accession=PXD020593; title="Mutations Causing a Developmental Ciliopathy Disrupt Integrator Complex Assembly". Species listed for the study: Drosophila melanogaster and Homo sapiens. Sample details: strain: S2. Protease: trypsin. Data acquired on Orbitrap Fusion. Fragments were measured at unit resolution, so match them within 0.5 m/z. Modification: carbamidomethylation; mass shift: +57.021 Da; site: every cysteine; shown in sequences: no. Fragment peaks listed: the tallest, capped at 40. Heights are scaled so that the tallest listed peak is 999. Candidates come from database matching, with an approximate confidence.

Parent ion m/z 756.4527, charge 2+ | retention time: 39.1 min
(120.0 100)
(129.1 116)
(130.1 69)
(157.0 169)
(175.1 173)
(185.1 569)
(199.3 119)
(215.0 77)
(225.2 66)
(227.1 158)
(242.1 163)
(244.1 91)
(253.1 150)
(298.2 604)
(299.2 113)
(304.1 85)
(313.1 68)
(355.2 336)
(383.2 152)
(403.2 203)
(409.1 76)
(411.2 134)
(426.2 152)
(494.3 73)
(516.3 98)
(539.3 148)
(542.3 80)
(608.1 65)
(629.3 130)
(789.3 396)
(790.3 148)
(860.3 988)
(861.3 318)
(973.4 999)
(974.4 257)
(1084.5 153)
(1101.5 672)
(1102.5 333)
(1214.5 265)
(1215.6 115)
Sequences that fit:
1) IALLQLACLLVER (prob. 99%)
Modifications: only the fixed ones; Theoretical neutral mass: 1510.8905 Da; Error: +0.2 ppm; Share of listed intensity explained: 79%; Bonds covered: 11 of 12; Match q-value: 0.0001; Protein's organism: Drosophila melanogaster
Annotation:
- a2 or y1-H2O, 157.0
- y1, 175.1
- b2, 185.1
- b3, 298.2
- y2, 304.1
- a4, 383.2
- y3, 403.2
- b4, 411.2
- y4, 516.3
- b5, 539.3
- y9-H2O++, 542.3
- y10++, 608.1
- y5, 629.3
- y6, 789.3
- y6 13C, 790.3
- y7, 860.3
- y7 13C, 861.3
- y8, 973.4
- y8 13C, 974.4
- y9-NH3, 1084.5
- y9, 1101.5
- y9 13C, 1102.5
- y10, 1214.5
- y10 13C, 1215.6